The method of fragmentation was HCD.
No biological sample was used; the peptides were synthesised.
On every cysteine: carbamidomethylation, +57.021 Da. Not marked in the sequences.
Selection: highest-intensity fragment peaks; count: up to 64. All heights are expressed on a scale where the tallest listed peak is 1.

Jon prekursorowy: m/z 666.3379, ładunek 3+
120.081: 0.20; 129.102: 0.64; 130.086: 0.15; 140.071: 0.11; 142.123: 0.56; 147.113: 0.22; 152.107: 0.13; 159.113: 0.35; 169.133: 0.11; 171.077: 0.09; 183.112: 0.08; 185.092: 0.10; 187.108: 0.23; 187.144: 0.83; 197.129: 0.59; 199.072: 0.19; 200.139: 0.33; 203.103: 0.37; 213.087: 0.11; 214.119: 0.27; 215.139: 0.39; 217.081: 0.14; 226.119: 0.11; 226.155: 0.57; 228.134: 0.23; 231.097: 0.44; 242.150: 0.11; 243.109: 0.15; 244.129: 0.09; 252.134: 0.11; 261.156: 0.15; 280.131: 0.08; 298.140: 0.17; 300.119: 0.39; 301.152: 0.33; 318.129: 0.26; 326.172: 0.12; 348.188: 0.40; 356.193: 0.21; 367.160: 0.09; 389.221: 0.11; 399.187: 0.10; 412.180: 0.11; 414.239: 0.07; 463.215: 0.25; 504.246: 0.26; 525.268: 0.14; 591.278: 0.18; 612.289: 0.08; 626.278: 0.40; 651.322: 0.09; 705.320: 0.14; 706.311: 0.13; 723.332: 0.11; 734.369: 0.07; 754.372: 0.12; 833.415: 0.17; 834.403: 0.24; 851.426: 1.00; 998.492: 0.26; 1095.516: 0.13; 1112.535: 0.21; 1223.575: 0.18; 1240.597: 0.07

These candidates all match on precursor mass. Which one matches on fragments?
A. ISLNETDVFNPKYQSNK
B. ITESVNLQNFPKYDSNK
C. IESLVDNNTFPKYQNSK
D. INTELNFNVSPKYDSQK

B - ITESVNLQNFPKYDSNK.

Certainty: secure
Ions assigned:
120.081: immonium F
129.102: y1-H2O
130.086: y1-NH3
147.113: y1
159.113: internal SV-CO
187.108: internal SV
187.144: a2
197.129: b2-H2O
199.072: internal ES-H2O
200.139: internal NL-CO
203.103: internal TE-CO
213.087: internal TE-H2O
214.119: internal VN
215.139: b2
217.081: internal ES
226.155: internal PK
228.134: internal NL
231.097: internal TE
242.150: internal LQ
243.109: internal QN
244.129: y2-NH3
261.156: y2
300.119: internal TES-H2O
301.152: internal SVN
318.129: internal TES
326.172: b3-H2O
348.188: y3
356.193: internal NLQ
389.221: internal PKY
463.215: y4
504.246: internal PKYD
591.278: internal PKYDS
612.289: y10-NH3++
626.278: y5
705.320: internal PKYDSN
734.369: y12++
754.372: y6
833.415: y7-H2O
834.403: y7-NH3
851.426: y7
998.492: y8
1095.516: y9-NH3
1112.535: y9
1223.575: y10-NH3
1240.597: y10